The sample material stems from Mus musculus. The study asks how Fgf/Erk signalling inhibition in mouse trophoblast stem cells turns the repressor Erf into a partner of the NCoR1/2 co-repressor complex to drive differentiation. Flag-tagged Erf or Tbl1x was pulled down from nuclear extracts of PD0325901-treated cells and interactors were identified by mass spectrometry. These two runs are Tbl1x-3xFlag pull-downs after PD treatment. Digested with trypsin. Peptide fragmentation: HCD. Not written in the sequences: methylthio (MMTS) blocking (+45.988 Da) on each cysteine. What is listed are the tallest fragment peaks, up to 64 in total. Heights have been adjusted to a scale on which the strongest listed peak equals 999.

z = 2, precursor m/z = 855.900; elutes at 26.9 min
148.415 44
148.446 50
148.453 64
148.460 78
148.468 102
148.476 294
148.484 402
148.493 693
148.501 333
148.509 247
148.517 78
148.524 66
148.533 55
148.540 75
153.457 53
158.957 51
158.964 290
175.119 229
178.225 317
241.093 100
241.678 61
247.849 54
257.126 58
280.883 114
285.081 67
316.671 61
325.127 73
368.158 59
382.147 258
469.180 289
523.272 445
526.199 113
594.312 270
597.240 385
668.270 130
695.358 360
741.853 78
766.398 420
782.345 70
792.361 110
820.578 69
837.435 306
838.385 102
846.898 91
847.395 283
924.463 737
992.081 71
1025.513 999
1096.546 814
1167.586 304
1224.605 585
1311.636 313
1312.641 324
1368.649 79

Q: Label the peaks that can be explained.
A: 175.119: y1, 325.127: b6-H2O, 382.147: b7-H2O, 469.180: b8-H2O, 523.272: y5, 526.199: b9-H2O, 594.312: y6, 597.240: b10-H2O, 668.270: b11-H2O, 695.358: y7, 741.853: y18^2+, 766.398: y8, 837.435: y9, 846.898: parent-H2O^2+, 847.395: parent-NH3^2+, 924.463: y10, 1025.513: y11, 1096.546: y12, 1167.586: y13, 1224.605: y14, 1311.636: y15, 1312.641: y15 isotope, 1368.649: y16

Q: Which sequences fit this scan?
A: GGGGGGGSGAATSAATAGGPHR
Match confidence: very strong
Alternatives: none close

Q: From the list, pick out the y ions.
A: y1, y5, y6, y7, y8, y9, y10, y11, y12, y13, y14, y15, y16 and y18.